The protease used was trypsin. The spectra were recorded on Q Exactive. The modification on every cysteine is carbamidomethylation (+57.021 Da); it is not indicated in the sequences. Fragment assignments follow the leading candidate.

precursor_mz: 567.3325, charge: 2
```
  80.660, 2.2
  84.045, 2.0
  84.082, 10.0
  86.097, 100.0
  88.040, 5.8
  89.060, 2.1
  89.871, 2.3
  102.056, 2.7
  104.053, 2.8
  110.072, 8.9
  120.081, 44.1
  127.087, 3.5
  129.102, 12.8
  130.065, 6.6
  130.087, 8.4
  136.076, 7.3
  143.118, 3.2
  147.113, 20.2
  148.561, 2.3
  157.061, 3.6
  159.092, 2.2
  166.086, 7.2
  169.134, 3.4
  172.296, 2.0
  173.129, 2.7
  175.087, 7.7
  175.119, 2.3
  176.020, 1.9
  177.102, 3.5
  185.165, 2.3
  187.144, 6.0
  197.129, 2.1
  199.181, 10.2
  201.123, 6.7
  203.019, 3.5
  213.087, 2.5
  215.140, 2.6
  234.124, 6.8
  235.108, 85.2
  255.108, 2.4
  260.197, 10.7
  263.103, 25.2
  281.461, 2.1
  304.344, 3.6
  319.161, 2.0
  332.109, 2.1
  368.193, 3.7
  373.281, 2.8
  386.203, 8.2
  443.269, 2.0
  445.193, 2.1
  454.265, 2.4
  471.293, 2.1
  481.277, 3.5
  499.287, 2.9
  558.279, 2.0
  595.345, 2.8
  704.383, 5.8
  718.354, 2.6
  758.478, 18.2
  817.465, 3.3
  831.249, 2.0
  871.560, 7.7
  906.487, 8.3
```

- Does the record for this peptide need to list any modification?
  No, none to report.

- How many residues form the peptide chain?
  It has 10 residues.

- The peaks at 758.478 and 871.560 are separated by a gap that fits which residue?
  A difference of 113.082 is observed; it matches leucine or isoleucine (L/I), residue mass 113.084.

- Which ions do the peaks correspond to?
  147.11 y1 +K, 260.20 y2 +I, 373.28 y3 +I, 758.48 y7, 871.56 y8 +L, 263.10 b2 +DF, 129.10 y1-18, 130.09 y1-17, 88.04 a1, 235.11 a2, 187.14 internal TL-28, 197.13 internal TL-18, 215.14 internal TL, 386.20 internal LGNT, 84.08 imm K-17, 86.10 imm L/I, 120.08 imm F

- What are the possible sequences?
  1) DFLGNTLIIK (almost certain, 98%)

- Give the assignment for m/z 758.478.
  The peak at m/z 758.478 is the ion y7, which here means the last 7 residues (GNTLIIK), charge 1+.

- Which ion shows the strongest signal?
  At m/z 86.097 the ion is imm L/I, which denotes the immonium ion of leucine or isoleucine.

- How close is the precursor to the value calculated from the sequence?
  Taking 567.3319 as the calculated m/z, the error equals +1.1 ppm.

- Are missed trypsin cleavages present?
  None present.